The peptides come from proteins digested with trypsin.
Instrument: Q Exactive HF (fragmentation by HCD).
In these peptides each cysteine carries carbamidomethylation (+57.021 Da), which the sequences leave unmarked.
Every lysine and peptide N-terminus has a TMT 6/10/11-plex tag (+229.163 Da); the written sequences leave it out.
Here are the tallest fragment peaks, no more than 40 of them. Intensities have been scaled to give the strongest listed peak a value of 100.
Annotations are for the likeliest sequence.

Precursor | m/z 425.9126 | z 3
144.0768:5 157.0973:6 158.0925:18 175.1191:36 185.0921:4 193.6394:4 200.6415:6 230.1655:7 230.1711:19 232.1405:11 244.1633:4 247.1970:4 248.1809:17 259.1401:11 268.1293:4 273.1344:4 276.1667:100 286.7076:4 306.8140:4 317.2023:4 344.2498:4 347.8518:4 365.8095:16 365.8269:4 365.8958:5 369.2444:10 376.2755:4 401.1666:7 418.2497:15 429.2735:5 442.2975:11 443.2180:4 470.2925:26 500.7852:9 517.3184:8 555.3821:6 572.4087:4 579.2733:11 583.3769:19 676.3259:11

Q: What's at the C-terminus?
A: The residue is arginine (R).

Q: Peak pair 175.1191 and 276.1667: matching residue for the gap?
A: The spacing comes out at 101.0476. That corresponds to threonine (T), residue mass 101.0477.

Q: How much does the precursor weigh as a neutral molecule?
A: Take the m/z, subtract 1.00728, multiply what remains by 3, and you get 1274.716 Da.

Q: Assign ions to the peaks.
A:
m/z 175.12: y1 +R
m/z 276.17: y2 +T
m/z 579.27: y5 +STD
m/z 676.33: y6 +P
m/z 193.64: b1++ +R
m/z 244.16: b2++ +T
m/z 500.79: b7++
m/z 158.09: y1-NH3
m/z 259.14: y2-NH3
m/z 470.29: b2-NH3
m/z 583.38: b3-NH3
m/z 572.41: a3
m/z 157.10: PS-CO internal
m/z 185.09: PS internal
m/z 401.17: PSTD internal
m/z 230.17: tag ion

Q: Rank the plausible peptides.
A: RTLPSTDTR - very strong, 99%

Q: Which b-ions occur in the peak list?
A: b1, b2 and b7.